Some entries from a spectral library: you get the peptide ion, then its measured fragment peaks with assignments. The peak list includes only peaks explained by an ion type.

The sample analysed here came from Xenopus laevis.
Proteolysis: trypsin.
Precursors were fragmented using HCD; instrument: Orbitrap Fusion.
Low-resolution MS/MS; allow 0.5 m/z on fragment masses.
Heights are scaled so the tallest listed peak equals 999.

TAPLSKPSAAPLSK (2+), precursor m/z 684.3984
- 129.11 Th, 248 y1-18
- 145.13 Th, 141 a2
- 147.05 Th, 120 y1
- 216.03 Th, 290 y2-18
- 234.15 Th, 167 y2
- 426.19 Th, 204 y4-18
- 444.17 Th, 265 y4
- 586.10 Th, 138 y6
- 598.38 Th, 999 b6
- 599.25 Th, 303 b6 M+1
- 752.26 Th, 113 y8-18
- 770.29 Th, 571 y8
- 771.30 Th, 371 y8 M+1
- 985.41 Th, 181 y10
- 1098.43 Th, 54 y11
- 1195.65 Th, 209 y12
- 1196.63 Th, 74 y12 M+1
Certainty: secure, 99%